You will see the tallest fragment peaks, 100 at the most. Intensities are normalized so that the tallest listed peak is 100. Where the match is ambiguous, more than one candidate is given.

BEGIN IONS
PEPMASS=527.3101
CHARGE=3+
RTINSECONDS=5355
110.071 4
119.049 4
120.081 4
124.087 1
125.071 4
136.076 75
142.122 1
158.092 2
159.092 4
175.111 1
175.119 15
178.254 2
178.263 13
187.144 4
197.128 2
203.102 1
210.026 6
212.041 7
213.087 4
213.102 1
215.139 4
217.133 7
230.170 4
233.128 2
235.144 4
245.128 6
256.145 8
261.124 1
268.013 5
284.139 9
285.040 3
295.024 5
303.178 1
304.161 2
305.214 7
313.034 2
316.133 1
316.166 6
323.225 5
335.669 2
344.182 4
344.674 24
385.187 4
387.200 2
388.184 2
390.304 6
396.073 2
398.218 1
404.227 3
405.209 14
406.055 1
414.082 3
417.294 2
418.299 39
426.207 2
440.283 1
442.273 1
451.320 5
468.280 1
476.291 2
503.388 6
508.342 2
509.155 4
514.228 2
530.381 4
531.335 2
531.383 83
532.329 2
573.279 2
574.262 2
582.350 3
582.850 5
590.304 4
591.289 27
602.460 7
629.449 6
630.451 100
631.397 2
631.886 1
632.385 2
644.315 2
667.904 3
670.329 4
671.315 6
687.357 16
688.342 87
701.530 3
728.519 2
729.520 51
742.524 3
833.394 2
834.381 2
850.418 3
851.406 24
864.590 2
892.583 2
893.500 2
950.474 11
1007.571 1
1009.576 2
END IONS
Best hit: [TMTpro]-LLVVYPWTQ[Deamidated]R
Certainty: very strong, 98%
Formula: C70[13C]7H119N15[15N]2O18
Neutral mass: 1578.908 Da
Peak identities:
immonium Y: 136.076
y1-NH3: 158.092
immonium W: 159.092
y1: 175.119
internal-YP-CO: 233.128
internal-PW-CO: 256.145
internal-YP: 261.124
internal-PW: 284.139
y2: 304.161
tag ion: 305.214
y5-H2O++: 335.669
y5++: 344.674
internal-PWT: 385.187
y3-H2O: 387.200
y3-NH3: 388.184
a1: 390.304
y3: 405.209
b1: 418.299
y6++: 426.207
a2: 503.388
internal-PWTQ[Deamidated]: 514.228
b2: 531.383
y4-H2O: 573.279
y4-NH3: 574.262
y4: 591.289
a3: 602.460
b3: 630.451
y5-H2O: 670.329
y5-NH3: 671.315
y5: 688.342
a4: 701.530
b4: 729.520
y6-H2O: 833.394
y6-NH3: 834.381
y6: 851.406
a5: 864.590
b5: 892.583
y7: 950.474

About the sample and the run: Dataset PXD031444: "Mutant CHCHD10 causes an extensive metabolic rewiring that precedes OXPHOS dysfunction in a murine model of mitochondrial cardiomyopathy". The sample comes from Mus musculus. Sample conditions: material: heart. The digesting enzyme was trypsin. The fragmentation method was HCD, and the measurements were made on Orbitrap Fusion Lumos.